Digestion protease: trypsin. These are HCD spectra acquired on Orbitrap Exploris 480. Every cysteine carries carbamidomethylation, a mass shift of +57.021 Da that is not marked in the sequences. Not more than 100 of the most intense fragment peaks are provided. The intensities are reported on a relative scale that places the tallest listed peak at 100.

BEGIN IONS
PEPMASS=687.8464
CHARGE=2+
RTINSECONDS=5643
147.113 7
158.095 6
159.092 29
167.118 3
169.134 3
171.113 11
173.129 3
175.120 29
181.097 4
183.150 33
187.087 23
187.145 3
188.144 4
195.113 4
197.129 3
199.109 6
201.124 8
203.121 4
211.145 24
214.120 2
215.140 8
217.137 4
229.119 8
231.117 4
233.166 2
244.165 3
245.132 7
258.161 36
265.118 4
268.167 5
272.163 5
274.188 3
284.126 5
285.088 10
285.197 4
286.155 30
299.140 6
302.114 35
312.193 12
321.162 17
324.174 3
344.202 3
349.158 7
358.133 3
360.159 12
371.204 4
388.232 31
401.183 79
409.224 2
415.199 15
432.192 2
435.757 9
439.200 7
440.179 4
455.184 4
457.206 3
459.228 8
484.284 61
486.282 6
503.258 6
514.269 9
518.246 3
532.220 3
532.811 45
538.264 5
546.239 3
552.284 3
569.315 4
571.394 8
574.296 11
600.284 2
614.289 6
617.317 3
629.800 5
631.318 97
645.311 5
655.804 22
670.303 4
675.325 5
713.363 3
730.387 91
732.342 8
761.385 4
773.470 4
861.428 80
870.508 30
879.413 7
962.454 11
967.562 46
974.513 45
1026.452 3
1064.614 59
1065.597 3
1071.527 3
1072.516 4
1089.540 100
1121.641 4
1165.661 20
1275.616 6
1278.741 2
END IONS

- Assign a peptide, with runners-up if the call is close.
  VWDLMVGADNVR
Estimated confidence: 0.99
Could also be: nothing close

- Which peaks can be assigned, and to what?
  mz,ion
175.120,y1+
274.188,y2+
388.232,y3+
503.258,y4+
574.296,y5+
631.318,y6+
730.387,y7+
861.428,y8+
974.513,y9+
1089.540,y10+
1275.616,y11+
286.155,b2+
401.183,b3+
514.269,b4+
645.311,b5+
158.095,y1-NH3+
371.204,y3-NH3+
614.289,y6-NH3+
713.363,y7-NH3+
1071.527,y10-H2O+
1072.516,y10-NH3+
629.800,y11-NH3++
258.161,a2+
617.317,a5+
201.124,internal-DL-CO
203.121,internal-MV-CO
214.120,internal-NV
217.137,internal-LM-CO
229.119,internal-DL
231.117,internal-MV
245.132,internal-LM
302.114,internal-WD
344.202,internal-LMV
360.159,internal-DLM
415.199,internal-WDL
459.228,internal-DLMV
546.239,internal-WDLM
159.092,imm(W)

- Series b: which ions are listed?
  b2, b3, b4 and b5.

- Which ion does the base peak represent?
  m/z 1089.540 represents y10+, namely the last 10 residues (DLMVGADNVR), charge 1+.

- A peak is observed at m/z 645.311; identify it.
  At m/z 645.311 the ion is b5+, which denotes the first 5 residues (VWDLM), charge 1+.

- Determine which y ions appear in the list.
  y1, y2, y3, y4, y5, y6, y7, y8, y9, y10 and y11.